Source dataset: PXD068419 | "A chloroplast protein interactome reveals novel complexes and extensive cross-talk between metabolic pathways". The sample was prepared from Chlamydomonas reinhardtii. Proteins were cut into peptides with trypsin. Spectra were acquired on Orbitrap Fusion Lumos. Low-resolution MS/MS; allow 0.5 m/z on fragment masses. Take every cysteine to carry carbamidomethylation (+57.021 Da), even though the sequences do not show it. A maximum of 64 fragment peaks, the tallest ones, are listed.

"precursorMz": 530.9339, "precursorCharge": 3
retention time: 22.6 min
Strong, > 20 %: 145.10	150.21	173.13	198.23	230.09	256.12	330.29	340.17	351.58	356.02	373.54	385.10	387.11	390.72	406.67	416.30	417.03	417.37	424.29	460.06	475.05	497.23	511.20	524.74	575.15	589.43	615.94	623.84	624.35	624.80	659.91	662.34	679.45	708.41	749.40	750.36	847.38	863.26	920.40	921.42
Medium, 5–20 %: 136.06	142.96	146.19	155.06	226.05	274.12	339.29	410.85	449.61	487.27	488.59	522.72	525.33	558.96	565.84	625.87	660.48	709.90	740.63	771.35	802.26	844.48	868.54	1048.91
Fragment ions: 387.11: y3 +IVR, 589.43: y5 +DS, 749.40: y6 +C, 863.26: y7 +N, 920.40: y8 +G, 524.74: y9(2+) +K, 575.15: y10(2+) +T, 623.84: y11(2+) +P, 416.30: y11(3+), 709.90: y13(2+) +TA, 173.13: b2 +TA, 155.06: b2-H2O, 424.29: b5-H2O, 145.10: a2, 256.12: y2-H2O or b3-H2O, 274.12: y2 or b3, 750.36: y6 13C, 921.42: y8 13C
Best candidate: TATAPTKGNCDSIVR
P(correct): 99%
PTMs: only the fixed ones
Elemental formula: C64H111N21O24S
Precursor error: -2.1 ppm
Intensity explained: 41%
Cleavages seen: 9 of 14
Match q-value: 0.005
Precursor neutral mass: 1589.780 Da
Order taken from the database: T1-A2, T3-A4, D11-S12, I13-R15